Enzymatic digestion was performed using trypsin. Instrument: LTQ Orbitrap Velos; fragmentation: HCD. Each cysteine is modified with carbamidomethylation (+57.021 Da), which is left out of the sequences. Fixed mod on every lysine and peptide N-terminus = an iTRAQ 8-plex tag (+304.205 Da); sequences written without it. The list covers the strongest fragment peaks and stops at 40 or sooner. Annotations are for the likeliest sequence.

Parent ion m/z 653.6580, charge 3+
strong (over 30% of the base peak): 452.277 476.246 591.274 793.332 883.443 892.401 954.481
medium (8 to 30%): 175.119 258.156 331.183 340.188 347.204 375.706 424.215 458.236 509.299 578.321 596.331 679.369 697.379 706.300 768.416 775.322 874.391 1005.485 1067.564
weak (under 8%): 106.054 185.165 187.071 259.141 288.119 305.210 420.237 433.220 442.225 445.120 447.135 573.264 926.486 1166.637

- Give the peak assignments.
  175.119  y1
187.071  int AD
258.156  y2-H2O
259.141  y2-NH3
288.119  int TAD
305.210  intact tag
347.204  y3
447.135  int SDDE
452.277  b1
458.236  y4-H2O
476.246  y4
509.299  b2
573.264  y5-H2O
578.321  b3-H2O
591.274  y5
596.331  b3
679.369  b4-H2O
697.379  b4
706.300  y6
768.416  b5
775.322  y7-H2O
793.332  y7
874.391  y8-H2O
883.443  b6
892.401  y8
926.486  a7
954.481  b7
1005.485  y9
1067.564  b8
1166.637  b9

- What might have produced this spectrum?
  FGSTADALVSDDEATR (prob. 99%)

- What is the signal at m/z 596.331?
  The identity of the m/z 596.331 peak is b3: the first 3 residues (FGS), charge 1+.

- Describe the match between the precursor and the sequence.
  A theoretical m/z of 653.6585 puts the error at -0.7 ppm.